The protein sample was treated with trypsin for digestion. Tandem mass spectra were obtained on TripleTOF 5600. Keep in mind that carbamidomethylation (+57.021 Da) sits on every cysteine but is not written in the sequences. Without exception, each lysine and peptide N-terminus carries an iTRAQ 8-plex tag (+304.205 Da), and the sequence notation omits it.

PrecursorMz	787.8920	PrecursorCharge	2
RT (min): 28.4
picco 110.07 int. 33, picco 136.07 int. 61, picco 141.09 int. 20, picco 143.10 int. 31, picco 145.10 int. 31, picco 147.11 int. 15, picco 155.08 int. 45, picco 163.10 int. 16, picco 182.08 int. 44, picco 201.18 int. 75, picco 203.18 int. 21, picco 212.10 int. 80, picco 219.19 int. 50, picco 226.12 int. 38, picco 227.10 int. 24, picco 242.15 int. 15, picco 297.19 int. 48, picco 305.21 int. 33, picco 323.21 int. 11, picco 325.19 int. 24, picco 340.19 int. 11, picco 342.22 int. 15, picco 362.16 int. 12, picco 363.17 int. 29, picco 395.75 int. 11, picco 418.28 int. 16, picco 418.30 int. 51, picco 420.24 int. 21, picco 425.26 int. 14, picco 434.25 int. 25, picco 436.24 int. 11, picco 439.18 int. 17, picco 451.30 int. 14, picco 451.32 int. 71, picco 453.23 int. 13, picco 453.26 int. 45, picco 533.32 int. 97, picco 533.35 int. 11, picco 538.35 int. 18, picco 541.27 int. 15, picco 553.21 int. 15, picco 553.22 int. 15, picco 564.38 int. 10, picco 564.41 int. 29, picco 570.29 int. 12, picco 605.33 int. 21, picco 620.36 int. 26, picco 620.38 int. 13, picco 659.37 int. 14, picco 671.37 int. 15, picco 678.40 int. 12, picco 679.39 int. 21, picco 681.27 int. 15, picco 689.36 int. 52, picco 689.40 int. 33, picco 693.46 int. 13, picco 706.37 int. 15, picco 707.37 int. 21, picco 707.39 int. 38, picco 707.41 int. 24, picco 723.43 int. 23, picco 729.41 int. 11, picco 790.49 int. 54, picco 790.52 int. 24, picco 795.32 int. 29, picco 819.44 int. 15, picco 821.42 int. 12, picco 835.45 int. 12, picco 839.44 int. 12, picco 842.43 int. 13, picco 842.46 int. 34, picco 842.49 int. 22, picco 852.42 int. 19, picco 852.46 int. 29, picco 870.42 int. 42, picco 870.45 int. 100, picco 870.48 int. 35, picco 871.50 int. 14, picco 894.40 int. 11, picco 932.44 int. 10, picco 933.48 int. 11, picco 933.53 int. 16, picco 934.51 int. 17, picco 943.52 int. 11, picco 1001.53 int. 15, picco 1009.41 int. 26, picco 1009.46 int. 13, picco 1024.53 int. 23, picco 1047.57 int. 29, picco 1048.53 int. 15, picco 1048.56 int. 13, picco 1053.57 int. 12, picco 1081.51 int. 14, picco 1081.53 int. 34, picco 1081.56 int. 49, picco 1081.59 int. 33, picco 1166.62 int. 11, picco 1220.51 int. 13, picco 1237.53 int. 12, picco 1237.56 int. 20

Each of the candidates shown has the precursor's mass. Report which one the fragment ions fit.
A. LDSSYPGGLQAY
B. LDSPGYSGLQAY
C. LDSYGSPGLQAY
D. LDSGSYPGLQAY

Choose A, LDSSYPGGLQAY.

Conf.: 0.99
Fragment matches: 136.07 (imm(Y)); 182.08 (y1); 305.21 (whole tag); 325.19 (internal PGGL); 363.17 (y3-H2O); 418.30 (b1); 533.32 (b2); 620.36 (b3); 707.39 (b4); 842.46 (a5); 852.46 (b5-H2O); 870.45 (b5); 1024.53 (b7); 1081.56 (b8)